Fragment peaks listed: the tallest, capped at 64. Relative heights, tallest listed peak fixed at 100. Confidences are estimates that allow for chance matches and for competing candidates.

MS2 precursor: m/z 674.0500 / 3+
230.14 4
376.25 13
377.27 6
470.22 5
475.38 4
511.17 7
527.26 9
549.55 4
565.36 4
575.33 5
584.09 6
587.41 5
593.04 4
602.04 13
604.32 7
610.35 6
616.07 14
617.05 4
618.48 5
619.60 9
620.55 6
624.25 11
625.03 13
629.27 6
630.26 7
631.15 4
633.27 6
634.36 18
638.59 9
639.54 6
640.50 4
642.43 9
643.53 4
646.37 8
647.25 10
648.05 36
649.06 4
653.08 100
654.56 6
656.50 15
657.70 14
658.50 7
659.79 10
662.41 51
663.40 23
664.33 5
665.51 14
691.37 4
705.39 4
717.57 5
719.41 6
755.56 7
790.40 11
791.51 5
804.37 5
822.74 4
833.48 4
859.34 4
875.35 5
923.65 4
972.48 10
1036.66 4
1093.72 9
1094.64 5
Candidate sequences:
1. (tmt)-M(ox)PLPAPALGHQPPPVPR (0.99)
Molecular formula: C90[13C]4H151N24[15N]O22S | Error: -0.4 ppm | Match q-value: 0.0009 | Neutral mass: 2019.128 Da
Annotation:
230.14 4 n/a
376.25 13 n/a
377.27 6 n/a
470.22 5 n/a
475.38 4 n/a
511.17 7 n/a
527.26 9 n/a
549.55 4 y10^2+
565.36 4 y5
575.33 5 n/a
584.09 6 n/a
587.41 5 b3
593.04 4 n/a
602.04 13 n/a
604.32 7 n/a
610.35 6 n/a
616.07 14 b10^2+
617.05 4 n/a
618.48 5 n/a
619.60 9 n/a
620.55 6 n/a
624.25 11 n/a
625.03 13 n/a
629.27 6 n/a
630.26 7 n/a
631.15 4 n/a
633.27 6 n/a
634.36 18 n/a
638.59 9 n/a
639.54 6 n/a
640.50 4 n/a
642.43 9 n/a
643.53 4 n/a
646.37 8 n/a
647.25 10 n/a
648.05 36 n/a
649.06 4 n/a
653.08 100 n/a
654.56 6 n/a
656.50 15 a4
657.70 14 n/a
658.50 7 n/a
659.79 10 n/a
662.41 51 y6
663.40 23 y6 isotope
664.33 5 n/a
665.51 14 n/a
691.37 4 n/a
705.39 4 n/a
717.57 5 y14^2+
719.41 6 n/a
755.56 7 b5
790.40 11 y7
791.51 5 y7 isotope
804.37 5 n/a
822.74 4 y16^2+
833.48 4 n/a
859.34 4 n/a
875.35 5 n/a
923.65 4 n/a
972.48 10 n/a
1036.66 4 b8
1093.72 9 b9
1094.64 5 b9 isotope

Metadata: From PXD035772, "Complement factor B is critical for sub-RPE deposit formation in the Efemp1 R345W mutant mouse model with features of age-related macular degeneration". The sample derives from Mus musculus. Digest: trypsin. Peptides were fragmented with CID and the spectra were recorded on Orbitrap Fusion Lumos. The fragment scans are low resolution (about ±0.5 m/z).